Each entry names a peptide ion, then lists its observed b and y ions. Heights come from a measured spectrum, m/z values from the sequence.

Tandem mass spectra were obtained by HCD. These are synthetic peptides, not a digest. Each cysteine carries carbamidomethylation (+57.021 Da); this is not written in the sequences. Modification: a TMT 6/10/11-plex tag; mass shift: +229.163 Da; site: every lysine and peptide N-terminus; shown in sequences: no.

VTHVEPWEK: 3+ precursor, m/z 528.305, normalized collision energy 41
[284.176,60%] (b_3^2+)
[329.239,26%] (b_1)
[333.710,6%] (b_4^2+)
[346.202,2%] (y_3^2+)
[376.276,53%] (y_1)
[394.729,9%] (y_4^2+)
[398.232,5%] (b_5^2+)
[430.286,73%] (b_2)
[446.758,3%] (b_6^2+)
[505.318,73%] (y_2)
[567.345,100%] (b_3)
[666.414,15%] (b_4)
[691.398,51%] (y_3)
[788.450,41%] (y_4)
[795.456,9%] (b_5)
[917.493,3%] (y_5)

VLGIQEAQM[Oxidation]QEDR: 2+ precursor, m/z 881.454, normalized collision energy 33
[175.119,58%] (y_1)
[290.146,21%] (y_2)
[329.239,100%] (b_1)
[419.188,6%] (y_3)
[442.323,57%] (b_2)
[499.344,36%] (b_3)
[547.247,10%] (y_4)
[612.428,35%] (b_4)
[694.282,3%] (y_5)
[740.487,23%] (b_5)
[822.341,3%] (y_6)
[869.529,34%] (b_6)
[893.378,9%] (y_7)
[940.567,20%] (b_7)
[1022.421,4%] (y_8)
[1068.625,18%] (b_8)
[1150.479,7%] (y_9)
[1215.661,3%] (b_9)
[1263.563,2%] (y_10)
[1320.585,9%] (y_11)
[1433.669,12%] (y_12)
[1587.789,3%] (b_12)

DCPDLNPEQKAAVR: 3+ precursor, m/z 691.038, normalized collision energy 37
[175.119,56%] (y_1)
[345.197,31%] (b_1)
[451.293,19%] (y_6^2+)
[505.228,38%] (b_2)
[564.340,44%] (y_8^2+)
[621.362,6%] (y_9^2+)
[677.904,75%] (y_10^2+)
[717.307,100%] (b_4)
[783.944,25%] (y_12^2+)
[830.392,19%] (b_5)
[863.959,31%] (y_13^2+)
[899.464,19%] (b_12^2+)
[901.578,12%] (y_6)
[944.435,38%] (b_6)
[948.998,25%] (b_13^2+)
[1127.673,31%] (y_8)
[1241.716,6%] (y_9)

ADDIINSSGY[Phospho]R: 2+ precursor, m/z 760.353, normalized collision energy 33
[175.119,28%] (y_1)
[301.207,21%] (b_1)
[416.234,53%] (b_2)
[418.149,2%] (y_2)
[531.261,100%] (b_3)
[562.202,8%] (y_4)
[644.345,33%] (b_4)
[649.234,14%] (y_5)
[757.429,38%] (b_5)
[763.277,24%] (y_6)
[871.472,18%] (b_6)
[876.361,19%] (y_7)
[958.504,10%] (b_7)
[989.445,55%] (y_8)
[1045.536,7%] (b_8)
[1102.558,5%] (b_9)
[1104.472,30%] (y_9)
[1219.499,11%] (y_10)
[1345.587,9%] (b_10)

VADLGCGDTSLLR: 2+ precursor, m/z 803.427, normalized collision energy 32
[175.119,39%] (y_1)
[288.203,3%] (y_2)
[329.239,48%] (b_1)
[400.276,22%] (b_2)
[401.287,4%] (y_3)
[488.319,5%] (y_4)
[515.303,100%] (b_3)
[589.367,95%] (y_5)
[628.387,21%] (b_4)
[685.408,13%] (b_5)
[704.394,3%] (y_6)
[761.415,7%] (y_7)
[845.439,11%] (b_6)
[902.460,5%] (b_7)
[921.446,6%] (y_8)
[978.467,26%] (y_9)
[1017.487,59%] (b_8)
[1091.551,81%] (y_10)
[1118.535,6%] (b_9)
[1205.567,12%] (b_10)
[1206.578,24%] (y_11)
[1277.615,47%] (y_12)
[1318.651,14%] (b_11)
[1431.735,14%] (b_12)

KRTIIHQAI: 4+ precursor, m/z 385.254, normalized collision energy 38
[132.102,30%] (y_1)
[203.139,8%] (y_2)
[248.515,4%] (b_2^3+)
[282.197,12%] (b_3^3+)
[294.218,2%] (b_1^2+)
[319.892,20%] (b_4^3+)
[357.587,33%] (b_5^3+)
[372.268,3%] (b_2^2+)
[403.273,57%] (b_6^3+)
[422.792,14%] (b_3^2+)
[445.959,10%] (b_7^3+)
[479.334,68%] (b_4^2+)
[535.876,100%] (b_5^2+)
[604.406,29%] (b_6^2+)
[957.661,2%] (b_4)
[1070.745,3%] (b_5)

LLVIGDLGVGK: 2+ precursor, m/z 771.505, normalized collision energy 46
[343.254,100%] (b_1)
[376.276,13%] (y_1)
[433.297,30%] (y_2)
[456.338,91%] (b_2)
[532.366,8%] (y_3)
[555.407,42%] (b_3)
[589.387,15%] (y_4)
[668.491,7%] (b_4)
[702.471,15%] (y_5)
[725.512,3%] (b_5)
[817.498,3%] (y_6)
[840.539,16%] (b_6)
[874.520,8%] (y_7)
[953.623,2%] (b_7)
[987.604,4%] (y_8)
[1010.645,3%] (b_8)
[1086.672,1%] (y_9)

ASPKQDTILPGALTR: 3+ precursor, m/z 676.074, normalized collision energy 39
[175.119,52%] (y_1)
[276.167,7%] (y_2)
[301.207,39%] (b_1)
[307.685,6%] (y_6^2+)
[388.239,35%] (b_2)
[389.251,7%] (y_3)
[421.779,13%] (b_4^2+)
[460.288,2%] (y_4)
[485.808,9%] (b_5^2+)
[517.309,6%] (y_5)
[543.321,100%] (b_6^2+)
[593.845,44%] (b_7^2+)
[614.362,50%] (y_6)
[650.387,44%] (b_8^2+)
[706.929,35%] (b_9^2+)
[727.446,13%] (y_7)
[783.966,7%] (b_11^2+)
[819.485,7%] (b_12^2+)
[819.991,20%] (y_13^2+)
[840.530,6%] (y_8)
[863.507,11%] (y_14^2+)
[926.551,6%] (b_14^2+)
[941.578,26%] (y_9)
[1056.605,4%] (y_10)
[1184.663,4%] (y_11)

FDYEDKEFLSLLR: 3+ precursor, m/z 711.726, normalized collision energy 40
[175.119,100%] (y_1)
[288.203,9%] (y_2)
[301.205,5%] (y_5^2+)
[377.239,20%] (b_1)
[401.287,7%] (y_3)
[488.319,16%] (y_4)
[492.266,79%] (b_2)
[601.403,11%] (y_5)
[617.890,54%] (y_8^2+)
[628.832,21%] (b_6^2+)
[655.329,16%] (b_3)
[675.403,7%] (y_9^2+)
[693.353,54%] (b_7^2+)
[739.924,3%] (y_10^2+)
[748.472,30%] (y_6)
[766.887,38%] (b_8^2+)
[784.371,17%] (b_4)
[821.456,31%] (y_11^2+)
[823.429,24%] (b_9^2+)
[866.945,29%] (b_10^2+)
[877.514,12%] (y_7)
[878.970,9%] (y_12^2+)
[899.398,50%] (b_5)
[923.487,4%] (b_11^2+)
[980.029,19%] (b_12^2+)
[1234.772,2%] (y_8)
[1532.767,2%] (b_8)

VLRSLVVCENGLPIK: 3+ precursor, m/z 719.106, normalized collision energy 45
[293.710,5%] (y_3^2+)
[299.716,7%] (b_3^2+)
[329.239,22%] (b_1)
[376.276,100%] (y_1)
[399.774,7%] (b_5^2+)
[442.323,12%] (b_2)
[449.308,10%] (b_6^2+)
[489.360,31%] (y_2)
[498.842,9%] (b_7^2+)
[578.857,10%] (b_8^2+)
[586.413,70%] (y_3)
[643.379,13%] (b_9^2+)
[685.456,5%] (b_4)
[700.400,22%] (b_10^2+)
[728.911,12%] (b_11^2+)
[756.518,5%] (y_5)
[798.540,6%] (b_5)
[897.608,10%] (b_6)
[996.677,7%] (b_7)
[1285.750,3%] (b_9)
[1399.793,4%] (b_10)
[1456.814,3%] (b_11)

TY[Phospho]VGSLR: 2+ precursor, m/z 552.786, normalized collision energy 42
[175.119,100%] (y_1)
[288.203,15%] (y_2)
[331.218,17%] (b_1)
[375.235,8%] (y_3)
[432.257,12%] (y_4)
[531.325,6%] (y_5)
[574.248,17%] (b_2)
[673.316,12%] (b_3)
[730.337,13%] (b_4)
[774.355,4%] (y_6)
[817.369,5%] (b_5)

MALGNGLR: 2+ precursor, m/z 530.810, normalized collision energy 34
[175.119,100%] (y_1)
[288.203,3%] (y_2)
[345.224,5%] (y_3)
[361.211,32%] (b_1)
[432.248,25%] (b_2)
[459.267,3%] (y_4)
[516.289,13%] (y_5)
[545.332,31%] (b_3)
[602.353,14%] (b_4)
[629.373,11%] (y_6)
[700.410,26%] (y_7)
[716.396,11%] (b_5)
[773.418,38%] (b_6)
[886.502,17%] (b_7)

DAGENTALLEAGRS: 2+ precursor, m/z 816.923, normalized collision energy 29
[345.197,100%] (b_1)
[390.210,100%] (y_4)
[416.234,25%] (b_2)
[602.298,50%] (b_4)
[764.402,100%] (b_13^2+)
[888.426,50%] (b_7)
[1001.510,50%] (b_8)
[1031.548,25%] (y_10)
[1114.594,25%] (b_9)
[1217.612,25%] (y_12)
[1243.637,50%] (b_10)
[1288.649,50%] (y_13)